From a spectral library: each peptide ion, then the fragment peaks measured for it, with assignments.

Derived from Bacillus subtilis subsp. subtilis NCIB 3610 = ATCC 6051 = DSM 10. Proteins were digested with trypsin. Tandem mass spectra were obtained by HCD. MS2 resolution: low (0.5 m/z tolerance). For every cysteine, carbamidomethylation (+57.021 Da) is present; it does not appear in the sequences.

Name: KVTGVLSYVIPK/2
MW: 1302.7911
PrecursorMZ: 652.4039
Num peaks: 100
201.1 5
203.1 4
210.1 5 b2-H2O
211.1 8 b2-NH3
213.1 5
226.1 18 y2-H2O
227.1 9
228.1 12 b2
229.2 5
231.1 9
240.2 4
242.2 4
244.2 100 y2
245.2 14
249.1 4
251.1 4
258.2 7
260.2 5
261.1 6
270.2 4
277.1 4
285.1 4
298.1 4
301.4 4
313.2 6
329.2 6 b3
330.1 4
346.1 4
350.1 5
353.3 6
357.2 15 y3
358.2 5
364.1 4
371.1 6
376.2 4
377.2 4
383.3 5
392.2 10
393.2 12
402.2 4
411.2 7
423.1 5
424.2 13
440.1 8
442.2 4
452.1 4
456.2 4 y4
457.2 7 a5
458.2 5
463.2 7
478.2 4
482.2 7
485.2 9 b5
490.2 6
506.3 5
539.1 12
553.2 7
560.3 4
570.2 5
581.1 5
587.2 6
588.2 9 y11(2+)
589.2 4
595.9 4
598.3 10 b6
603.0 11
619.2 5 y5
621.2 6
624.2 11
634.3 8
635.2 5
643.8 7
685.3 7 b7
702.4 8
706.3 5 y6
720.3 11
742.2 4
759.2 7
763.4 6
789.3 4
819.4 8 y7
820.3 6
830.3 6 b8-H2O
833.4 7
848.4 8 b8
849.5 5 b8 13C
861.0 5
878.6 7
919.5 4
947.4 17 b9
948.5 9 b9 13C
975.5 7 y9
1060.6 16 b10
1061.5 6 b10 13C
1076.6 18 y10
1077.7 8 y10 13C
1119.5 4
1175.6 5 y11
1176.6 5
1190.6 5
How sure: confident, 99%

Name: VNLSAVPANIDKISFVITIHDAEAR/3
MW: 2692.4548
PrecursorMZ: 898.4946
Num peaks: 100
201.1 6
213.1 7
214.2 46 b2
215.2 7
228.2 17 y2-H2O
229.2 5
240.1 9
246.2 15 y2
254.1 11
257.1 6
258.1 11
272.1 6
283.2 21
284.2 7
297.1 9
326.2 8
327.2 16 b3
343.2 8
346.2 7
350.0 9
351.1 8
354.1 12
355.2 8
357.1 5 y3-H2O
368.2 25
369.2 12
371.2 7
372.1 7
373.2 6
379.1 6
386.2 8 a4
396.3 16 b4-H2O
397.2 10
414.2 8 b4
427.2 6
440.1 6
446.2 20 y4
447.2 6 y4 13C
450.2 10
453.1 7
454.2 5
457.2 8
467.2 14 b5-H2O
468.1 18
469.2 6
471.2 8
485.2 22 b5
486.3 9 b5 13C
495.2 6
509.2 7
511.2 16
512.2 6
522.2 7
556.1 6
561.2 13 y5
566.3 8 b6-H2O
567.3 11 b6-NH3
584.2 11 b6
623.1 5
639.2 14
640.3 6
694.3 5
698.2 23 y6
699.3 11 y6 13C
704.2 9 y19(3+)
705.2 17
706.4 6
734.2 5
735.2 7
737.7 7
752.5 10 b8
753.5 5 b8 13C
768.2 5
785.3 5
800.7 5
807.4 7
811.3 8 y7
812.4 5 y7 13C
839.4 5
912.4 23 y8
913.4 10 y8 13C
971.7 12 y17(2+)
986.5 6
1007.6 16
1008.6 7
1025.5 19 y9
1026.6 14 y9 13C
1046.8 6
1051.3 10
1055.8 100 y19(2+)
1056.6 48
1085.5 7
1105.4 14 y20(2+)
1106.2 12
1107.6 6 y10-NH3
1124.6 11 y10
1125.5 10
1141.2 15
1184.8 30
1198.8 5
How sure: confident, 99%

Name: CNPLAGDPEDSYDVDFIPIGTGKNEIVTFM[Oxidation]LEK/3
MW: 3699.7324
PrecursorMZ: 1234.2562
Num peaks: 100
211.2 35
228.1 7
230.0 27
258.0 16 b2-NH3 or y2-H2O
275.1 100 b2
276.2 22
277.2 7
282.2 27
283.2 7
284.1 7
325.1 13
339.2 7
341.4 12
342.3 15 y5(2+)
343.2 14
344.1 14
355.2 17
372.0 32 b3
373.0 9 b3 13C
389.3 14 y3
390.1 8
396.0 9
398.2 9
440.1 12
442.2 8 y7(2+)
448.1 21
449.2 8
454.2 88
455.3 25
457.2 45 a4
458.2 24
468.1 25 b4-NH3
469.1 13
470.3 8
471.0 8
473.2 7
482.3 7
485.1 45 b4
486.2 14 b4 13C
511.0 7
528.2 9
536.1 8 y4
538.0 8
539.2 27 b5-NH3
540.3 10 b5-NH3 13C
554.2 13
556.2 41 b5
557.2 10 b5 13C
574.2 7
580.0 7
583.2 7
585.2 8
601.0 7
613.1 8 b6
683.2 12 y5
684.1 7
694.6 7
707.3 22
708.7 16
710.2 13 b7-H2O
711.2 12
728.0 22
764.3 7
784.2 17 y6
788.2 10
791.8 9
795.3 9
797.1 7
807.2 10 b8-H2O
856.9 9
865.4 33 y7-H2O
883.3 12 y7
884.2 7 y7 13C
889.1 7
897.2 61 y16(2+)
898.1 18
899.0 7
910.6 9
921.3 10
922.2 17
955.8 7
978.7 7
992.1 9 y26(3+)
993.1 9
994.3 8
996.7 10
1009.4 8
1068.3 12
1069.4 9
1093.4 7
1103.6 7
1122.1 13
1128.6 8
1134.5 9 y20(2+)
1135.4 7
1143.6 56
1152.6 7
1160.5 8
1182.3 16
1186.1 7
How sure: confident, 99%

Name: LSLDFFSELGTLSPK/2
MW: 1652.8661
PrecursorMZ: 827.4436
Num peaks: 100
201.1 66 b2
215.0 24
217.1 30
219.1 24
226.1 24 y2-H2O
227.1 28 y2-NH3
228.1 26
229.1 51
233.1 23
235.1 30
243.1 37
244.2 87 y2
245.2 37
261.0 30
267.1 34
272.0 24
276.2 26
296.2 49 b3-H2O
298.2 29
300.2 30
314.2 32 b3
316.2 43
322.2 39
326.1 31
330.2 27
331.2 86 y3
353.1 23
357.1 40
358.1 38
360.2 24
371.2 22
372.3 23
374.0 25
376.1 23
381.2 22
398.2 31
399.1 30
411.2 31 b4-H2O
414.2 23
416.2 25
427.2 26 y4-NH3
429.2 62 b4
435.0 27
444.2 44 y4
445.2 35
446.2 25
454.2 22
457.1 23
459.1 21
468.2 26
469.2 23
481.3 22
502.3 22
526.1 26
531.3 25
545.2 33 y5
553.2 46
554.2 22
562.1 23
564.3 27
568.3 23
570.5 23
578.9 41
597.3 31
602.2 59 y6
613.3 23 y11(2+)
615.2 36
625.3 24
630.4 40
631.4 30
652.3 31
653.1 31
656.1 25
686.3 26
688.2 23
696.3 35
711.1 27
714.4 52
726.5 25
728.3 30
740.3 44
771.1 23 y14(2+)
788.3 30
789.3 36
790.3 22
791.4 23
809.4 26
822.4 29
823.4 29
844.5 27 y8
874.6 26
931.4 100 y9
932.4 40 y9 13C
952.5 24
961.4 24
981.3 40
982.5 25
1078.4 89 y10
1079.4 59 y10 13C
1080.5 31
How sure: confident, 99%

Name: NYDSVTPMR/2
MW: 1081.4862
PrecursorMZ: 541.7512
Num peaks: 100
201.1 12
202.2 6
203.1 4
215.2 7
225.0 5
228.2 6
229.2 5
232.1 5
233.2 21
237.1 8
239.1 5
240.2 6
242.2 9
245.2 4
250.1 100 a2
251.1 15
257.2 18
258.1 5
261.1 14 b2-NH3
266.2 4
274.1 5
278.2 22 b2
279.1 9
283.2 4
284.2 8
285.1 6
288.1 5 y2-H2O
289.1 4
303.1 4
315.2 5
340.2 11
348.0 4
354.1 6
357.1 6
358.1 5
359.0 6
368.2 22
371.1 5
375.0 4 b3-H2O
376.1 8 b3-NH3
379.9 5
385.1 5
386.2 19 y3-NH3
393.0 12 b3
403.2 34 y3
404.1 6 y3 13C
417.2 6
425.3 4
428.2 5
429.6 18
435.1 5
443.2 5
445.2 6
452.4 8
453.3 5
458.2 4
460.1 9
462.1 7 b4-H2O
463.2 5
471.2 4
476.3 16
480.4 9
485.1 5
487.2 7 y4-NH3
489.7 5
498.3 21
500.1 8
504.2 44 y4
505.2 8 y4 13C
509.9 4
514.1 5
515.2 4
516.2 4
524.6 31
530.2 4
532.2 14
533.1 11
561.5 6
575.4 5
587.0 6
603.3 22 y5
604.3 5 y5 13C
613.1 6
631.2 11
646.2 4
690.3 61 y6
691.3 17 y6 13C
761.4 7
787.2 9
788.4 5
804.6 6
805.3 100 y7
806.3 37 y7 13C
841.3 15
842.3 8
952.3 8
968.2 4
970.3 48
978.4 23
979.5 10
How sure: confident, 99%